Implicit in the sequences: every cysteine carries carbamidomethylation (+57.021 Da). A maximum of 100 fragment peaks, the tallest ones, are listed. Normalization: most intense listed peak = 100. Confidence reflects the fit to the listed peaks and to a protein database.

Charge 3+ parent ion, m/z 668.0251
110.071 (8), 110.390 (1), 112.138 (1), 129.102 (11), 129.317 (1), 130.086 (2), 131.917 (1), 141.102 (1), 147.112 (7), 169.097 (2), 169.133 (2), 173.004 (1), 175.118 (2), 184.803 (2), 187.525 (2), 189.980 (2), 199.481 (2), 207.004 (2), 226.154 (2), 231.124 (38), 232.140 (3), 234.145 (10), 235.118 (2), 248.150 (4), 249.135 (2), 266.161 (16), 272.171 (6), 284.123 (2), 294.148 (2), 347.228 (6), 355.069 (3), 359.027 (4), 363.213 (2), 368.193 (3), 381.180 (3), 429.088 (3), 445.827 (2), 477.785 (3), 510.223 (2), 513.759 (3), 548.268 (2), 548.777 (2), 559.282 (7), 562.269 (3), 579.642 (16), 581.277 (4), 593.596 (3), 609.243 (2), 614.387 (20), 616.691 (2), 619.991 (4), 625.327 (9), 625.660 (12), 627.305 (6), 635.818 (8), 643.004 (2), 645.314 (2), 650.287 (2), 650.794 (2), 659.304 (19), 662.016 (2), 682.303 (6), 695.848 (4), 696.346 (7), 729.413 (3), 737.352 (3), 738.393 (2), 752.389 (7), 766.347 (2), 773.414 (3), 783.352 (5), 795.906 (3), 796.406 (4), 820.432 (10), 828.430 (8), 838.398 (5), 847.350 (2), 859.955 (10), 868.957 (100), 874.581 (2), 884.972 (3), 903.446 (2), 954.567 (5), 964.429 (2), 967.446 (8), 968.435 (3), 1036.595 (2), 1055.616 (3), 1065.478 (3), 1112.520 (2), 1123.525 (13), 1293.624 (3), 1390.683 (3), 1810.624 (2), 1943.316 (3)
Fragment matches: 147.112 -> y1, 234.145 -> y2, 347.228 -> y3, 614.387 -> y6, 729.413 -> y7, 954.567 -> y9, 477.785 -> y9(2+), 1055.616 -> y10, 820.432 -> y16(2+), 868.957 -> y17(2+), 579.642 -> y17(3+), 625.327 -> y18(3+), 266.161 -> b2, 363.213 -> b3, 828.430 -> b16(2+), 884.972 -> b17(2+), 129.102 -> y1-H2O, 130.086 -> y1-NH3, 859.955 -> y17-H2O(2+), 248.150 -> b2-H2O, 249.135 -> b2-NH3, 662.016 -> p-H2O(3+), 141.102 -> internal PA-CO, 169.097 -> internal PA, 226.154 -> internal PK, 235.118 -> internal HP, 284.123 -> internal DPA, 110.071 -> immonium H, 625.660 -> y18(3+) isotope
Proposed peptide: KHPPVESGDTPKDPAVISK, confident
Mods: none
Molecular formula: C88H144N24O29
Calculated mass: 2001.0531 Da
Share of listed intensity explained: 52%
Bond coverage: 10 of 18
From protein: DNA (cytosine-5)-methyltransferase 3A (DNMT3A, Q9Y6K1)
Residues: 56-74
Organism: Homo sapiens
Neutral mass: 2001.053 Da

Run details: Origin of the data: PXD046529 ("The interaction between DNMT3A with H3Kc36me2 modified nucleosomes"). The sample analysed here came from Homo sapiens. Cross-linking mass spectrometry of recombinant DNMT3A1 (residues 1-427) bound to H3Kc36me2-modified nucleosomes, to map the interfaces between the methyltransferase and the nucleosome. All runs come from one cross-linked complex and are repeat injections or replicates, with no condition groups. Sample conditions: material: recombinant DNMT3A1 (1-427) in complex with H3Kc36me2 nucleosomes; treatment: EDC/sulfo-NHS cross-linking; extract: gel bands above DNMT3A1 1-427, tryptic digest. Proteolysis was carried out with trypsin. Acquisition instrument: Orbitrap Fusion Lumos.